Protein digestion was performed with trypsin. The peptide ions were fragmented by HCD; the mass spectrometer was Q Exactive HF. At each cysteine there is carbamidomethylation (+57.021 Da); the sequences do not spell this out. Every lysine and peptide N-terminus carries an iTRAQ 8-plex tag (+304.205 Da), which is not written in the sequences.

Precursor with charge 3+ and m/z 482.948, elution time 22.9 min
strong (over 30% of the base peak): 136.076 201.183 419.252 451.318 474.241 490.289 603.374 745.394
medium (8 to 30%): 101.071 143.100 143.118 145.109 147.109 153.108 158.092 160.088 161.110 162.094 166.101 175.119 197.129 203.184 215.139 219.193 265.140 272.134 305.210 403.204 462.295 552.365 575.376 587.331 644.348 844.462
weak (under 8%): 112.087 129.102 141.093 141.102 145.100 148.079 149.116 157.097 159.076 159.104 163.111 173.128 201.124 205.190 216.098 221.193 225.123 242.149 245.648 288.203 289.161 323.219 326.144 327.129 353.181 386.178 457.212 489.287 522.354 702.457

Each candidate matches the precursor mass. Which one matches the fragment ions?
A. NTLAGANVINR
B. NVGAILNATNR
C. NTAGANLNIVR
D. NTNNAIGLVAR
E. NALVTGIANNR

Best fit: E

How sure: almost certain
Ion assignments:
ion	m/z
y1	175.119
y2	289.161
y3	403.204
y4	474.241
y5	587.331
y6	644.348
y7	745.394
y8	844.462
b1	419.252
b2	490.289
b3	603.374
y1-NH3	158.092
y2-NH3	272.134
y3-NH3	386.178
y4-NH3	457.212
a2	462.295
a3	575.376
internal TG	159.076
internal VT-CO	173.128
internal VT	201.124
internal GIA	242.149
immonium R-NH3	112.087
tag ion	305.210